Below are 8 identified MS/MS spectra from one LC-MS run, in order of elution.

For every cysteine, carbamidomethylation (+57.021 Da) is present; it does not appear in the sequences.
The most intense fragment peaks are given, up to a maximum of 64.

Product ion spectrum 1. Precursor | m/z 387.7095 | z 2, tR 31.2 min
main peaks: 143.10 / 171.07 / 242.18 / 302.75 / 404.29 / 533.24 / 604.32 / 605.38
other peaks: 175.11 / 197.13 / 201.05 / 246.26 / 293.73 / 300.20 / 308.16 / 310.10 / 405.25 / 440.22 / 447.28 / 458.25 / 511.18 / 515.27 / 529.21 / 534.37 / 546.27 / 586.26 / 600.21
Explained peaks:
- 175.11: y1 +R
- 246.26: y2 +A
- 404.29: y4 +SA
- 533.24: y5 +E
- 604.32: y6 +A
- 302.75: y6++
- 171.07: b2 +GL
- 242.18: b3 +A
- 458.25: b5 +ES
- 529.21: b6 +A
- 300.20: y3-NH3
- 515.27: y5-H2O
- 586.26: y6-H2O
- 293.73: y6-H2O++
- 440.22: b5-H2O
- 143.10: a2
- 405.25: y4 isotope
- 534.37: y5 isotope
- 605.38: y6 isotope
Leading candidate: GLAESAAR (firm)
Matched intensity: 94%; Source protein: Small ribosomal subunit protein bS6 (rpsF, Q6MRP3); Protein's organism: Bdellovibrio bacteriovorus

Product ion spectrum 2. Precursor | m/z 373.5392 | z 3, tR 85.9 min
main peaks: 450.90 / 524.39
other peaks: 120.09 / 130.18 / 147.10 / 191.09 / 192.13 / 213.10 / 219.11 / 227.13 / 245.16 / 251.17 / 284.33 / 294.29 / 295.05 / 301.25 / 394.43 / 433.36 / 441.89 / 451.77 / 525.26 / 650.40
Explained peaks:
- 650.40: y5
- 394.43: y6++ +H
- 450.90: y7++ +L
- 524.39: y8++ +F
- 219.11: b2 +AF
- 441.89: y7-H2O++
- 191.09: a2
- 120.09: Imm-F
Leading candidate: AFLHELNFK (firm)
Matched intensity: 86%; Source protein: DNA polymerase I (polA, A0A1Z3NB32); Protein's organism: Bdellovibrio bacteriovorus

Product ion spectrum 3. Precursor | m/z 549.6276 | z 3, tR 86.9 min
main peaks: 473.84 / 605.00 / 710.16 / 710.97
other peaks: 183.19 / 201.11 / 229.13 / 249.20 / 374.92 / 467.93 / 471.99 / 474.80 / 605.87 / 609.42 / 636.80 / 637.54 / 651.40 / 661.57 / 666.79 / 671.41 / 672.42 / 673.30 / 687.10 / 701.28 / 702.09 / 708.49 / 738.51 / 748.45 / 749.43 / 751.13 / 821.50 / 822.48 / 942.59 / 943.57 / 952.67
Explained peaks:
- 671.41: y5
- 605.00: y9++
- 661.57: y10++ +I
- 710.16: y11++ +P
- 473.84: y11+++
- 751.13: b12++
- 201.11: a2
- 672.42: y5 isotope
Leading candidate: DLPIHREDWPIQK (firm)
Matched intensity: 76%; Source protein: Threonine--tRNA ligase (thrS, Q6MML0); Protein's organism: Bdellovibrio bacteriovorus

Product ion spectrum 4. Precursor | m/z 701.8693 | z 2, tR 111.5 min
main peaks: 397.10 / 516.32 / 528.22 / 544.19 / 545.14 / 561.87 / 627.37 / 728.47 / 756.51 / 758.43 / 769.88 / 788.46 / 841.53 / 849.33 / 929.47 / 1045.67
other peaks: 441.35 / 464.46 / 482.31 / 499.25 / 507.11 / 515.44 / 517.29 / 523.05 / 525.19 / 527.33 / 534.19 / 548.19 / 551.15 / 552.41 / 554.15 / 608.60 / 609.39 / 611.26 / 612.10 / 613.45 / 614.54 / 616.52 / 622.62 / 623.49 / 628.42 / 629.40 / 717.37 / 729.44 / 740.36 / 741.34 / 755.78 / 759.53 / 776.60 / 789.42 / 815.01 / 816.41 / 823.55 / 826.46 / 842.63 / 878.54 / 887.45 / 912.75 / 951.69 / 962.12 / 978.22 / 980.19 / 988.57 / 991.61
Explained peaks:
- 627.37: y5
- 728.47: y6 +T
- 841.53: y7 +I
- 988.57: y8 +F
- 1045.67: y9 +G
- 823.55: y7-H2O
- 397.10: b4-H2O
- 544.19: b5-H2O
- 758.43: b7-H2O
- 534.19: a5
- 628.42: y5 isotope
- 729.44: y6 isotope
- 759.53: b7-H2O isotope
- 842.63: y7 isotope
Leading candidate: ENNGFITPEIIR (good)
Matched intensity: 50%; Source protein: NADH dehydrogenase I chain E (nuoE, Q6MIR6); Protein's organism: Bdellovibrio bacteriovorus

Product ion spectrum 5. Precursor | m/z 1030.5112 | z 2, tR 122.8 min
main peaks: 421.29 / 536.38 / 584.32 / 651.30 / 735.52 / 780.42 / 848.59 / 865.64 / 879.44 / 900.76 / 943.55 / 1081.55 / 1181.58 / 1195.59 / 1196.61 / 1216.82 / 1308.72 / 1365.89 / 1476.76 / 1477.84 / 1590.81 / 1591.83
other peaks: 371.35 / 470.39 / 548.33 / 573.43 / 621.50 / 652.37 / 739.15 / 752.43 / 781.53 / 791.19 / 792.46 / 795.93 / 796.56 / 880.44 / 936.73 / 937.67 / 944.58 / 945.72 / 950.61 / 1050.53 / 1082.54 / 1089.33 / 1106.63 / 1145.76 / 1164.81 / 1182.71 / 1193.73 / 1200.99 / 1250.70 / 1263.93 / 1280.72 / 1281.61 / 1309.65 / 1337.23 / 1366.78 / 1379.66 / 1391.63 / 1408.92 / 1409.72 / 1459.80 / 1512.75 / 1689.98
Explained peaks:
- 421.29: y3 +FVR
- 536.38: y4 +D
- 651.30: y5 +D
- 780.42: y6 +E
- 879.44: y7 +V
- 1081.55: y9 +AM
- 1195.59: y10 +N
- 1308.72: y11 +L
- 1379.66: y12 +A
- 1476.76: y13 +P
- 739.15: y13++
- 1590.81: y14 +N
- 795.93: y14++
- 1689.98: y15 +V
- 371.35: b3 +IEQ
- 470.39: b4 +V
- 584.32: b5 +N
- 752.43: b7 +PA
- 865.64: b8 +L
- 1050.53: b10 +NA
- 1181.58: b11 +M
- 1280.72: b12 +V
- 1409.72: b13 +E
- 1459.80: y13-NH3
- 735.52: b7-NH3
- 848.59: b8-NH3
- 1391.63: b13-H2O
- 652.37: y5 isotope
- 781.53: y6 isotope
- 880.44: y7 isotope
- 1082.54: y9 isotope
- 1182.71: b11 isotope
- 1196.61: y10 isotope
- 1281.61: b12 isotope
- 1309.65: y11 isotope
- 1477.84: y13 isotope
- 1591.83: y14 isotope
Leading candidate: IEQVNPALNAMVEDDFVR (firm)
Matched intensity: 77%; Source protein: Putative amidase (Bd2708, Q6MJR1); Protein's organism: Bdellovibrio bacteriovorus

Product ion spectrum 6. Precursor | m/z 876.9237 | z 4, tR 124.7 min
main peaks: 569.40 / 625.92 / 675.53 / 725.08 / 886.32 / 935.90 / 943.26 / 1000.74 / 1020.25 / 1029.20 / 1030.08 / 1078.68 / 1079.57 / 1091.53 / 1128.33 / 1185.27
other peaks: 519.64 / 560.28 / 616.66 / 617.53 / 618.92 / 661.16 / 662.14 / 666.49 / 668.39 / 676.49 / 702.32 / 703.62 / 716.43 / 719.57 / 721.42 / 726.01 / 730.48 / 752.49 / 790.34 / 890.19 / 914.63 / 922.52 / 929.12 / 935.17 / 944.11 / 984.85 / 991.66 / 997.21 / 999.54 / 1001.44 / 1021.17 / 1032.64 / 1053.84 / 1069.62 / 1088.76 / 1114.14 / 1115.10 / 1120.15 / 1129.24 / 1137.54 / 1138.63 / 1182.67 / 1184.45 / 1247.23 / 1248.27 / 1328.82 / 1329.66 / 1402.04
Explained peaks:
- 702.32: y6
- 943.26: y15++
- 1000.74: y16++ +D
- 1029.20: y17++ +G
- 1078.68: y18++ +V
- 1128.33: y19++ +V
- 1137.54: b10
- 569.40: b10++
- 625.92: b11++ +L
- 675.53: b12++ +V
- 725.08: b13++ +V
- 997.21: b18++
- 1032.64: b19++ +A
- 1182.67: b21++ +YH
- 1247.23: b22++ +E
- 1328.82: b23++ +Y
- 886.32: b23+++
- 1091.53: b28+++
- 1138.63: b10 isotope
Leading candidate: ELSQHISQDVLVVGDGWEAYHEYFPEELSK (firm)
Matched intensity: 59%; Source protein: Glycoprotein endopeptidase (Bd3788, Q6MGY1); Protein's organism: Bdellovibrio bacteriovorus

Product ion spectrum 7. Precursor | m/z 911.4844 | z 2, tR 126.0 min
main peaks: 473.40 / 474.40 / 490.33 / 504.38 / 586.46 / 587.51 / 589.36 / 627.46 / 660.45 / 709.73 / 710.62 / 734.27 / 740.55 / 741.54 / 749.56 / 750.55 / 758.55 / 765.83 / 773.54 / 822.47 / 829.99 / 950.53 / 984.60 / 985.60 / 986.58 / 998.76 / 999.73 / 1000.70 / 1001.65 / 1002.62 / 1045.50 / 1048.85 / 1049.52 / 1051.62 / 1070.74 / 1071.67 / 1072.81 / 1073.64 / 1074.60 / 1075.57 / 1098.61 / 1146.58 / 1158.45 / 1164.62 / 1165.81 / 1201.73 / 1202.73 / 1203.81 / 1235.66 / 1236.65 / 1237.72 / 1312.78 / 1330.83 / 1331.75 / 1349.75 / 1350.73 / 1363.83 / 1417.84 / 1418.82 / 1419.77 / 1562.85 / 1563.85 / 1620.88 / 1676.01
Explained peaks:
- 473.40: y5
- 586.46: y6 +I
- 749.56: y7 +Y
- 999.73: y9 +LH
- 1070.74: y10 +A
- 1201.73: y11 +M
- 1330.83: y12 +E
- 1417.84: y13 +S
- 709.73: y13++
- 829.99: y16++ +AGL
- 1073.64: b10
- 1349.75: b12 +YI
- 1562.85: b15 +GGV
- 1676.01: b16 +L
- 734.27: b7-H2O
- 587.51: y6 isotope
- 750.55: y7 isotope
- 1000.70: y9 isotope
- 1071.67: y10 isotope
- 1074.60: b10 isotope
- 1202.73: y11 isotope
- 1331.75: y12 isotope
- 1350.73: b12 isotope
- 1418.82: y13 isotope
- 1563.85: b15 isotope
Leading candidate: YAGLSEMALHYIGGVLK (firm)
Matched intensity: 54%; Source protein: Glutamine synthetase (B9G79_16980, A0A1Z3NCI2); Protein's organism: Bdellovibrio bacteriovorus

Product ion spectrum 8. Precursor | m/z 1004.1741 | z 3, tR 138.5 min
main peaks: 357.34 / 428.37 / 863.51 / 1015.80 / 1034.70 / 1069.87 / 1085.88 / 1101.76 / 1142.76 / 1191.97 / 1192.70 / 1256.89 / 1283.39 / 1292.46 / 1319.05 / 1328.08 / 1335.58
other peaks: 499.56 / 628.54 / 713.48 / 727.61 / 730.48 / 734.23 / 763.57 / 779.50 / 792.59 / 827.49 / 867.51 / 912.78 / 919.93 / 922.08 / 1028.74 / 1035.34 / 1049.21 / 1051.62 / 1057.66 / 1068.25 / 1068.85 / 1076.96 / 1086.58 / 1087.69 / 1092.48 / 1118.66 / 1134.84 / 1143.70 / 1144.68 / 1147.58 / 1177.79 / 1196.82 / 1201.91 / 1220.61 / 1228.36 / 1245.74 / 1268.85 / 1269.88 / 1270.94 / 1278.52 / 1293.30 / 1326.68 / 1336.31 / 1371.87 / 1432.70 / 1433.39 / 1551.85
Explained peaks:
- 357.34: y3 +PLK
- 428.37: y4 +A
- 499.56: y5 +A
- 628.54: y6 +E
- 727.61: y7 +V
- 1068.85: y10 +LDL
- 1268.85: y12 +EA
- 827.49: b7
- 1028.74: b18++
- 1085.88: b19++ +D
- 1142.76: b20++ +L
- 1191.97: b21++ +V
- 1256.89: b22++ +E
- 1292.46: b23++ +A
- 1328.08: b24++ +A
- 1432.70: b26++ +PL
- 1051.62: y10-NH3
- 1147.58: b10-H2O
- 1283.39: b23-H2O++
- 1035.34: y19-H2O++ or b9-NH3
- 1319.05: b24-H2O++ or b24-NH3++
- 1269.88: y12 isotope
Leading candidate: LGEHFENPQLMEMSVEALDLVEAAPLK (good)
Matched intensity: 53%; Source protein: Fe3+-siderophores ABC transporter protein (B9G79_07290, A0A1Z3N7E0); Protein's organism: Bdellovibrio bacteriovorus

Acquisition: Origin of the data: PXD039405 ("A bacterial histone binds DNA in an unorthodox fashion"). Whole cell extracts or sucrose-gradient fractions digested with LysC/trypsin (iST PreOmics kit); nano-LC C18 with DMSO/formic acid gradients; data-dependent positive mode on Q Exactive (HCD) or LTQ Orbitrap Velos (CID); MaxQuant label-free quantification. Protein cleavage by trypsin. Fragmentation method: CID. Fragments were measured at unit resolution, so match them within 0.5 m/z.